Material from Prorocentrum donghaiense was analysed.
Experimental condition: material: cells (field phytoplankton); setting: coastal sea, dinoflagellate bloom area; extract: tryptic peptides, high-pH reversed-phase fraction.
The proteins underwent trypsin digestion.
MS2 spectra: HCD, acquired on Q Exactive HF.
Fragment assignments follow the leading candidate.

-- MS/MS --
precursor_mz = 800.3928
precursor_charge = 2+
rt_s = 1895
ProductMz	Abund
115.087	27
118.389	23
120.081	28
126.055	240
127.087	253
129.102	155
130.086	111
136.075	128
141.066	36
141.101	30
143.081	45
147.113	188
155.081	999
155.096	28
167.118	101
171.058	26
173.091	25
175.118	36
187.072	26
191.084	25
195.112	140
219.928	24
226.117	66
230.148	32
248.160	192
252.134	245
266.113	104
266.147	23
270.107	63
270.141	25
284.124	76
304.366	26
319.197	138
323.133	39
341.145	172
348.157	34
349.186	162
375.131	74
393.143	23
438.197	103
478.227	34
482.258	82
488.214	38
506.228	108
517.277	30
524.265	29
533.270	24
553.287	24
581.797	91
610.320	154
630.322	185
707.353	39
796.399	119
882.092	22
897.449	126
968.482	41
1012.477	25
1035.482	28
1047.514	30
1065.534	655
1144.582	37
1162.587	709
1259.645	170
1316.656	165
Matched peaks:
  147.11 y(1)
  248.16 y(2)
  319.20 y(3)
  482.26 y(4)
  610.32 y(6)
  796.40 y(7)
  897.45 y(8)
  968.48 y(9)
  1065.53 y(10)
  533.27 y(10)++
  1162.59 y(11)
  581.80 y(11)++
  1259.65 y(12)
  630.32 y(12)++
  1316.66 y(13)
  707.35 y(14)++
  187.07 b(2)
  284.12 b(3)
  341.15 b(4)
  438.20 b(5)
  129.10 y(1)-H2O
  130.09 y(1)-NH3
  230.15 y(2)-H2O
  1047.51 y(10)-H2O
  524.27 y(10)-H2O++
  1144.58 y(11)-H2O
  266.11 b(3)-H2O
  323.13 b(4)-H2O
  127.09 internal PG-CO
  155.08 internal PG
  167.12 internal PP-CO
  173.09 internal AT
  195.11 internal PP
  252.13 internal PGP
  270.11 internal DPG
  349.19 internal PGPP
  517.28 internal PGPPPA
  136.08 imm Y
Possible sequences:
1. ADPGPPPATWGAYATK [0.99]
Modified residues: none; Precursor error: -1.2 ppm; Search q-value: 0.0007; Precursor neutral mass: 1598.771 Da; Residues whose order the peaks leave open: A1-D2, G11-A12